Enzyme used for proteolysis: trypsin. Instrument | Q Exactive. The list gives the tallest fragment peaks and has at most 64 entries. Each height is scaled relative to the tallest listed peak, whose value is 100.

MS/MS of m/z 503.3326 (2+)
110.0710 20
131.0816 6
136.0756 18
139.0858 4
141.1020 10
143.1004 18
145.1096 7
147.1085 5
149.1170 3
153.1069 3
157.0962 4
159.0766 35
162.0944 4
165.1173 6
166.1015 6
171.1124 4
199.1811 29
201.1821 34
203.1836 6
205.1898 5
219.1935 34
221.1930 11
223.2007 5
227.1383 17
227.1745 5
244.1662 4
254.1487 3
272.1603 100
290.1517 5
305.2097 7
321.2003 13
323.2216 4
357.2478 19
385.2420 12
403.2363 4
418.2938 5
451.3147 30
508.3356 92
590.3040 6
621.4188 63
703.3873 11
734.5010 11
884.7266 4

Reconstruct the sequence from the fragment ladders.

The neutral mass is 1004.651 Da for the 2+ precursor at m/z 503.3326.

Stepping through the y ions from the C-terminus, beginning from water plus a proton (19.018):
y1 451.3147: +432.2969 = K(+304.21)
y2 508.3356: +57.0209 = G
y3 621.4188: +113.0832 = L/I
y4 734.5010: +113.0822 = L/I
Gap from the last y ion to MH+: 271.16 = an unread stretch

b series | from N-terminus | start H+ (1.007):
b2 159.0766: +158.0693 = maybe A + S, or G + T; order not shown
b3 272.1603: +113.0837 = L/I
b4 385.2420: +113.0817 = L/I
Gap from the last b ion to MH+ - H2O: 602.41 = an unread stretch

Sequence with mass gaps: [gap 158.0693]LLLGK[iTRAQ8plex]. Read L as L or I.

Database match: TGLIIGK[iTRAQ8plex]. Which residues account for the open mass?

158.0693: TG, 158.069 by calculation
Peptide mass: 1004.654 Da (calculated).

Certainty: 98%
Explained peaks: 131.0816 a2+ | 159.0766 b2+ | 171.1124 internal GL | 199.1811 internal LI-CO | 227.1745 internal LI | 244.1662 a3+ | 254.1487 b3-H2O+ | 272.1603 b3+ | 305.2097 intact tag | 357.2478 a4+ | 385.2420 b4+ | 451.3147 y1+ | 508.3356 y2+ | 621.4188 y3+ | 734.5010 y4+